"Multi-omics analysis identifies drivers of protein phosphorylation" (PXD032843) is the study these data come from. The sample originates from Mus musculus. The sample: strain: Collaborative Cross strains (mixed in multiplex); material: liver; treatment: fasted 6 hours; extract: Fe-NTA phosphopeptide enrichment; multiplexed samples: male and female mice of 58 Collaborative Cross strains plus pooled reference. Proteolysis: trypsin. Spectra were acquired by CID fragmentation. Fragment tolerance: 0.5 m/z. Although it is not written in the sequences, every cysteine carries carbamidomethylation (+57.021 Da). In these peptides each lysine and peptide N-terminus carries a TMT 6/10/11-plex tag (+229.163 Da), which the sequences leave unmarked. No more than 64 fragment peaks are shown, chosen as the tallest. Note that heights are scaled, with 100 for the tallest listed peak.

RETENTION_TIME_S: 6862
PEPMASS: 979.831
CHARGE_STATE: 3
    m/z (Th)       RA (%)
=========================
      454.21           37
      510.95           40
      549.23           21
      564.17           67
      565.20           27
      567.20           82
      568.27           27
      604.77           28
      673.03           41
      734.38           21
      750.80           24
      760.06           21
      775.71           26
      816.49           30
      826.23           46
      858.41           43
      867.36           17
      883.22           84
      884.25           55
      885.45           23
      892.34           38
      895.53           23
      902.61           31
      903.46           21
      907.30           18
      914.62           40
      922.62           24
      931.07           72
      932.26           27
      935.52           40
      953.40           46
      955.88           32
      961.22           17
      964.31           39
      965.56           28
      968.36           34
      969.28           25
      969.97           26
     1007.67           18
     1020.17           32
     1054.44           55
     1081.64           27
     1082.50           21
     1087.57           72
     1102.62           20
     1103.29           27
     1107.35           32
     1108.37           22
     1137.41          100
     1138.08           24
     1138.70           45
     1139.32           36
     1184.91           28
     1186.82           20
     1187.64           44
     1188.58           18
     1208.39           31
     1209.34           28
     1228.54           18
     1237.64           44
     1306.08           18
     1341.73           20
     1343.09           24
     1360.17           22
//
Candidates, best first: {"HSLPS(ph)GLGLSETQITSHGFDSTK": "weak, 55%", "HS(ph)LPSGLGLSETQITSHGFDSTK": "very weak, 35%", "HSLPSGLGLS(ph)ETQITSHGFDSTK": "very weak, 5%"}
The doubt is over which residue is modified.
Protein match: Arfaptin-1 (Arfip1, G5E8V9)
Protein's organism: Mus musculus
Neutral mass: 2936.471 Da
Peak identities (first sequence): 564.17 = y3; 826.23 = y5; 883.22 = y6; 1020.17 = y7; 1107.35 = y8; 1208.39 = y9; 604.77 = y9++; 775.71 = y12++; 1054.44 = y18++; 1137.41 = y19++; 454.21 = b2; 567.20 = b3; 1187.64 = b20++; 549.23 = b3-H2O; 760.06 = b13-H3PO4++; 816.49 = b14-H3PO4++; 1007.67 = b18-H3PO4++; 1138.70 = b20-H3PO4++; 565.20 = y3 13C; 568.27 = b3 13C; 884.25 = y6 13C; 1108.37 = y8 13C; 1209.34 = y9 13C